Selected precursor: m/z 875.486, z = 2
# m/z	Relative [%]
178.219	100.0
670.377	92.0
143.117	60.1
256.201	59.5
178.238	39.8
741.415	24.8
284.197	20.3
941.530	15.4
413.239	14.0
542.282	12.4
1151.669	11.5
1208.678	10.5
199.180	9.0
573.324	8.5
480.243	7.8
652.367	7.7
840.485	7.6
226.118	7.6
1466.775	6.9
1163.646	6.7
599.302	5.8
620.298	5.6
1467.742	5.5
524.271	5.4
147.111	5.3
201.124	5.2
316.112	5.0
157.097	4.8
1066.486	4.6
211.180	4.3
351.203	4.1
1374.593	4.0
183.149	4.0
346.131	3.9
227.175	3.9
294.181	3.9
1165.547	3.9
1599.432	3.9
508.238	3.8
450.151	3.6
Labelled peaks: y1 +K at 147.111; y5 at 573.324; y6 +P at 670.377; y7 +A at 741.415; y8 +V at 840.485; y9 +T at 941.530; y11 +PI at 1151.669; y12 +G at 1208.678; y14 +EE at 1466.775; b2 +[Carbamidomethyl]-II at 284.197; b3 +E at 413.239; b4 +E at 542.282; b5 +G at 599.302; y6-H2O at 652.367; b4-H2O at 524.271; a1 at 143.117; a2 at 256.201; int. TV at 201.124; int. EEG at 316.112
Top candidate: [Carbamidomethyl]-IIEEGPITVAPPETVK
Confidence: 0.70
Competing matches: something else, 0.30
Precursor neutral mass: 1748.957 Da

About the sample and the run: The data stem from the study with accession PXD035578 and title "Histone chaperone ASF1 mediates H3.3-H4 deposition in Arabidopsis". Biological source: Arabidopsis thaliana. Co-immunoprecipitation of epitope-tagged ASF1 from young inflorescences; urea digestion with Lys-C and trypsin; C18 desalting; 140 min nano-LC gradient on an in-house ReproSil C18 column; Orbitrap Fusion/Lumos MS/MS. Sample details: strain: Col-0; method: IP-MS, 140 min gradient, Orbitrap. The protease used was trypsin. The experiment used HCD for fragmentation.